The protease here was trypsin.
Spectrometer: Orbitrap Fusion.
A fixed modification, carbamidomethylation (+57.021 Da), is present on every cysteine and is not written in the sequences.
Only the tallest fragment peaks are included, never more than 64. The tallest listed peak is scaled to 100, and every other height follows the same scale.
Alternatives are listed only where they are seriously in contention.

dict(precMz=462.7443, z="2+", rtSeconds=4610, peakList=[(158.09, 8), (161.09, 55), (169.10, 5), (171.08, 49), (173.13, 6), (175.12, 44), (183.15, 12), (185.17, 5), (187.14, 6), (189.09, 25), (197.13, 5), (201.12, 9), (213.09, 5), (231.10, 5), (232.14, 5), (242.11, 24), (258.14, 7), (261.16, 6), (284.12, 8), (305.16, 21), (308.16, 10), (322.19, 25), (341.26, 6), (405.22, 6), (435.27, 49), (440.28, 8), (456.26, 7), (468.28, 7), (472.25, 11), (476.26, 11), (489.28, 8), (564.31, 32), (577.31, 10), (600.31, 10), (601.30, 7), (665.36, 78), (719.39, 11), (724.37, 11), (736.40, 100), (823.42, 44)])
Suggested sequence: TSATELFR - 99%
Modified residues: none
Elemental formula: C40H65N11O14
Calculated monoisotopic mass: 923.4712 Da
Intensity explained: 75%
Neutral mass: 923.474 Da
Order not shown by the fragments: none
Marked peaks:
y1-NH3+	158.09
a2+	161.09
b2-H2O+	171.08
y1+	175.12
b2+	189.09
int(TE-H2O)	213.09
int(TE)	231.10
b3-H2O+	242.11
int(LF)	261.16
y2-NH3+	305.16
y2+	322.19
y3+	435.27
y4+	564.31
y5+	665.36
y6+	736.40
y7+	823.42